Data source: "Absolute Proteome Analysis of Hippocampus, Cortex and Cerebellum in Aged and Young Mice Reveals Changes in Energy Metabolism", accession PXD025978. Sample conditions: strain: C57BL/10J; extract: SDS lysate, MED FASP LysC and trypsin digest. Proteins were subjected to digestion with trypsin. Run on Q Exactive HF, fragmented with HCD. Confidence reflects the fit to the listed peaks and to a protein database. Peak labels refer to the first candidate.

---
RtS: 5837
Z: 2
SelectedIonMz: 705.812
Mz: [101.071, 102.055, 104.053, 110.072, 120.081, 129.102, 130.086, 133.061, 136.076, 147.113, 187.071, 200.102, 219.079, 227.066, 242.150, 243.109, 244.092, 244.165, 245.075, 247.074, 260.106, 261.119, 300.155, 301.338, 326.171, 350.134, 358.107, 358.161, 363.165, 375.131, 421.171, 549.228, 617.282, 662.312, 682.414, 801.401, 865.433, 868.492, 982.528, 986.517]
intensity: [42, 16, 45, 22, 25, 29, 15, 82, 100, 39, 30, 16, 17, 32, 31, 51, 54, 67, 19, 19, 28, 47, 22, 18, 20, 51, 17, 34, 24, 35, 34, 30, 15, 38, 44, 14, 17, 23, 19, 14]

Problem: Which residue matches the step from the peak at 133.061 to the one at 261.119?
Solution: The separation is 128.058, consistent with glutamine (Q) at residue mass 128.059.

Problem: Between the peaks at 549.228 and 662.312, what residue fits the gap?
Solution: For a gap of 113.084, the match is leucine or isoleucine (L/I), with residue mass 113.084.

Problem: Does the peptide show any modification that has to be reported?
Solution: No, there is none to report.

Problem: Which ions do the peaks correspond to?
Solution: 133.061 (y1) | 261.119 (y2) | 187.071 (b2) | 350.134 (b3) | 421.171 (b4) | 549.228 (b5) | 662.312 (b6) | 243.109 (y2-H2O) | 244.092 (y2-NH3) | 375.131 (y3-NH3) | 200.102 (internal AQ) | 219.079 (internal DM-CO) | 227.066 (internal ED-H2O) | 242.150 (internal QL) | 245.075 (internal ED) | 247.074 (internal DM) | 260.106 (internal MQ) | 358.161 (internal LED) | 363.165 (internal YAQ) | 101.071 (Imm-Q) | 102.055 (Imm-E) | 104.053 (Imm-M) | 136.076 (Imm-Y)

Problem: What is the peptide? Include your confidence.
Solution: ADYAQLLEDMQN
Probability: 99%